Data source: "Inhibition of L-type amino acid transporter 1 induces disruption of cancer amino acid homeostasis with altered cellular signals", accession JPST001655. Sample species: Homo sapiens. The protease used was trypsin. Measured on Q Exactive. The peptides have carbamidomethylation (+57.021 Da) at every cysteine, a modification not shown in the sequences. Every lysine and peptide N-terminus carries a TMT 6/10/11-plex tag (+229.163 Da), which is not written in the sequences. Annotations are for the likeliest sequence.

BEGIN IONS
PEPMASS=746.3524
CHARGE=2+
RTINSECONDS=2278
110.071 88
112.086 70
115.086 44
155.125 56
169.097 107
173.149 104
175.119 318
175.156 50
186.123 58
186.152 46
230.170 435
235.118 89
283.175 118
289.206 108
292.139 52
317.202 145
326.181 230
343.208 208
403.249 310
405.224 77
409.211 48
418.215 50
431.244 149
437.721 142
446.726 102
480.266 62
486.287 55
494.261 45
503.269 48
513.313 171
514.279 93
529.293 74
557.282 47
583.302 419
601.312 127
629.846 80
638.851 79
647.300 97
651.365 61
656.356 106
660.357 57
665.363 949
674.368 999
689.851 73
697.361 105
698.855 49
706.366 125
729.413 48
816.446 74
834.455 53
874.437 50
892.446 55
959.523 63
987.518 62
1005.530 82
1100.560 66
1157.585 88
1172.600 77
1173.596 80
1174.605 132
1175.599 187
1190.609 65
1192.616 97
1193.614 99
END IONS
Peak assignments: 175.119: y1 | 343.208: y3 | 513.313: y5 | 317.202: b1 | 431.244: b2 | 326.181: y3-17 | 816.446: y8-98 | 514.279: b3-64 | 647.300: b4-98 | 289.206: a1 | 403.249: a2 | 697.361: prec-98^2 | 292.139: int PHG | 405.224: int PHGL | 110.071: immonium H | 112.086: immonium R-17 | 230.170: tag ion
Matches:
1. SNM[Oxidation]S[Phospho]PHGLPAR, very high
Modifications: oxidation on M3 and phosphorylation on S4
Monoisotopic mass: 1490.6904 Da
Precursor mass error: -0.1 ppm
Bonds covered: 5 of 10
Observed mass: 1490.690 Da